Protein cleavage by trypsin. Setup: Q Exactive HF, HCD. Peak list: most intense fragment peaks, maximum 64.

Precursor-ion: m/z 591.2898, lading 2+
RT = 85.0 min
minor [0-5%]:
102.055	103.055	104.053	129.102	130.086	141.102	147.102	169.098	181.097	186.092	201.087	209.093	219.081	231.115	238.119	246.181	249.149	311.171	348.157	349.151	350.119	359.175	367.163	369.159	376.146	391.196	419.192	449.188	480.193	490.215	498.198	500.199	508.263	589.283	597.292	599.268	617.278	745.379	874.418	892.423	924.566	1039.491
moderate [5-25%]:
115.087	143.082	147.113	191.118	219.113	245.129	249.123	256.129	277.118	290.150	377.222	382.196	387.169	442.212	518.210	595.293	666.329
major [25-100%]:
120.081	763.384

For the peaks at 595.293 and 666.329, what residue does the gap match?
The gap amounts to 71.036; the matching residue is alanine (A) at residue mass 71.037.

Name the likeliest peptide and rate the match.
AAFEPASMMVK, very high, 99%

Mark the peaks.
{"147.113": "y1", "246.181": "y2", "377.222": "y3", "508.263": "y4", "595.293": "y5", "666.329": "y6", "763.384": "y7", "382.196": "y7^2", "892.423": "y8", "1039.491": "y9", "143.082": "b2", "290.150": "b3", "419.192": "b4", "129.102": "y1-H2O", "130.086": "y1-NH3", "745.379": "y7-H2O", "874.418": "y8-H2O", "115.087": "a2", "391.196": "a4", "141.102": "int PA-CO", "169.098": "int PA", "191.118": "int AF-CO", "219.081": "int SM", "219.113": "int AF", "231.115": "int MV", "238.119": "int PAS-H2O", "249.123": "int FE-CO", "256.129": "int PAS", "277.118": "int FE", "348.157": "int AFE", "350.119": "int SMM", "387.169": "int PASM", "449.188": "int SMMV", "518.210": "int PASMM", "617.278": "int PASMMV", "102.055": "imm. E", "104.053": "imm. M", "120.081": "imm. F"}

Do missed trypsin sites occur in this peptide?
The peptide contains none.

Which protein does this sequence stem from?
Tubulin alpha-2 chain (TUBA2, P09205), residues 294 to 304; the same sequence is also encoded elsewhere (other genes: 1).